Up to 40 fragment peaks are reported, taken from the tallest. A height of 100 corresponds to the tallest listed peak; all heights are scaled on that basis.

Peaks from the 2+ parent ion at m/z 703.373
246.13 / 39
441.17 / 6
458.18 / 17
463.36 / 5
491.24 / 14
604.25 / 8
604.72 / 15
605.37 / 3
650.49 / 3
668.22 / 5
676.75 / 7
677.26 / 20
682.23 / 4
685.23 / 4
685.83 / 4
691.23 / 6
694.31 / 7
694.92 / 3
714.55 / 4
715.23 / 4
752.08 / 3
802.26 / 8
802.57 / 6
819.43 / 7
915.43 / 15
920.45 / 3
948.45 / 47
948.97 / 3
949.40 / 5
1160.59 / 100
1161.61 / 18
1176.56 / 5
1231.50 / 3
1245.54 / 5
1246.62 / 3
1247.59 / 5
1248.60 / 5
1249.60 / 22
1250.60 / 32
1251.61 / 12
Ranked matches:
* [TMTpro]-WLSGAEPDAR - 0.99
Modifications: a TMTpro tag on the N-terminus
Chemical formula: C56[13C]7H97N15[15N]2O19
Explained intensity: 63%
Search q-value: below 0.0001
Protein: Pigment protein (KY5_8117, A0A291QNQ0)
Position in protein: 376-385
Observed mass: 1404.731 Da
Explained peaks: 246.13 [y2]; 458.18 [y4]; 715.23 [y7]; 802.26 [y8]; 915.43 [y9]; 491.24 [b1]; 604.25 [b2]; 691.23 [b3]; 819.43 [b5]; 948.45 [b6]; 1160.59 [b8]; 1231.50 [b9]; 441.17 [y4-17]; 463.36 [a1]; 920.45 [a6]; 694.31 [precursor-18^2]; 1161.61 [b8 M+1]

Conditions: The sample originates from Streptomyces formicae. Digest: trypsin. Instrument = Orbitrap Eclipse; fragmentation = CID. The fragment scans are low resolution (about ±0.5 m/z).